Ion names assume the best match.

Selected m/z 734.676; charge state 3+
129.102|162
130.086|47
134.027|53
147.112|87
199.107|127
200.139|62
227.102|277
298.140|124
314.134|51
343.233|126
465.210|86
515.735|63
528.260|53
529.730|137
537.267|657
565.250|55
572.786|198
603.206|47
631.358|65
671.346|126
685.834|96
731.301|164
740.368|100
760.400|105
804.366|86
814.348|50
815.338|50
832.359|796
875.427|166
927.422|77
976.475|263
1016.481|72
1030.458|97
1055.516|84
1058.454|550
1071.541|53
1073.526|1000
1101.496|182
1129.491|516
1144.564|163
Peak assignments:
147.11,y1
343.23,y3
631.36,y5
760.40,y6
875.43,y7
976.48,y8
1073.53,y9
537.27,y9^2
1144.56,y10
572.79,y10^2
685.83,y12^2
832.36,b7
465.21,b8^2
1058.45,b9
529.73,b9^2
1129.49,b10
565.25,b10^2
129.10,y1-H2O
130.09,y1-NH3
1055.52,y9-H2O
528.26,y9-H2O^2
814.35,b7-H2O
815.34,b7-NH3
804.37,a7
1030.46,a9
1101.50,a10
199.11,int. PT
227.10,int. PE
298.14,int. PEA
314.13,int. PTD
603.21,int. PTDEC[+57.0215]
731.30,int. PTDEC[+57.0215]K
What it could be:
1) N[+0.9840]LREGTC[+57.0215]PEAPTDEC[+57.0215]KPVK | 0.90
Monoisotopic mass: 2201.0093 Da
Backbone bonds with an ion: 10 of 18
Protein match: Serotransferrin (TF, P02787)
Protein positions: 344-362
Taxon: Homo sapiens
Neutral mass: 2201.006 Da

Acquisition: Sample source (organism): Homo sapiens. Experimental condition: material: right atrium biopsy; clinical group: mitral valve regurgitation; fraction: 9. Enzyme used for proteolysis: trypsin. The peptide ions were fragmented by HCD; the mass spectrometer was Q Exactive.